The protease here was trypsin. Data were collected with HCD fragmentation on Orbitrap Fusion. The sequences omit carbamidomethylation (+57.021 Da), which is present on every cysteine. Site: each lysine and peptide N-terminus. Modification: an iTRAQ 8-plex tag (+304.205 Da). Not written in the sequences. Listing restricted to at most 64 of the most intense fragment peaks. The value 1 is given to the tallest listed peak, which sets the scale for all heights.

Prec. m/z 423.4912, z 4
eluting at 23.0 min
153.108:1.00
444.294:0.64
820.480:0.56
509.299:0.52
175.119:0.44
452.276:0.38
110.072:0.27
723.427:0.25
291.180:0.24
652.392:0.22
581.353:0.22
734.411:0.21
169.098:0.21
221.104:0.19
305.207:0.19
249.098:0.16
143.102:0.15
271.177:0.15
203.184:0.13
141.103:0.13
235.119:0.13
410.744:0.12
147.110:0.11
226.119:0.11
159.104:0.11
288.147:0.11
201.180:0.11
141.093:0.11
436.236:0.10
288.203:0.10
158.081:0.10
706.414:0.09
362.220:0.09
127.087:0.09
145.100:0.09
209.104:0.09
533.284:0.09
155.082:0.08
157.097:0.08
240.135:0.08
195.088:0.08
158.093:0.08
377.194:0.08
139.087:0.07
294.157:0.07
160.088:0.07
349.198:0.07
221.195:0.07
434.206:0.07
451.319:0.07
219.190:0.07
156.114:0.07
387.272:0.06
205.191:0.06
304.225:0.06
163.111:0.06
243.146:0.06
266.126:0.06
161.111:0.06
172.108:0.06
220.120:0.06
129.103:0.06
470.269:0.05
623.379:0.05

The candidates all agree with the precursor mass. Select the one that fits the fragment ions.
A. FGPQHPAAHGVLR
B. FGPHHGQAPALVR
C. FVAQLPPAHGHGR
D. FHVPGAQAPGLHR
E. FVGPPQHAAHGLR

A (FGPQHPAAHGVLR). b and y ions that find a matching peak: 14 for A, 6 for B, 2 for C, 2 for D and 3 for E.

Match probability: 99%
Peaks accounted for: 175.119 y1; 288.203 y2; 387.272 y3; 444.294 y4; 581.353 y5; 291.180 y5^2; 652.392 y6; 723.427 y7; 362.220 y7^2; 820.480 y8; 410.744 y8^2; 509.299 b2; 734.411 b4; 436.236 b5^2; 158.093 y1-17; 271.177 y2-17; 127.087 int(GP-28); 129.103 int(GV-28); 141.103 int(PA-28); 155.082 int(GP); 157.097 int(GV); 169.098 int(PA); 195.088 int(HG); 209.104 int(AH); 226.119 int(PQ); 235.119 int(HP); 240.135 int(PAA); 266.126 int(QH); 294.157 int(HGV); 377.194 int(HPAA); 533.284 int(PAAHGV); 110.072 immonium H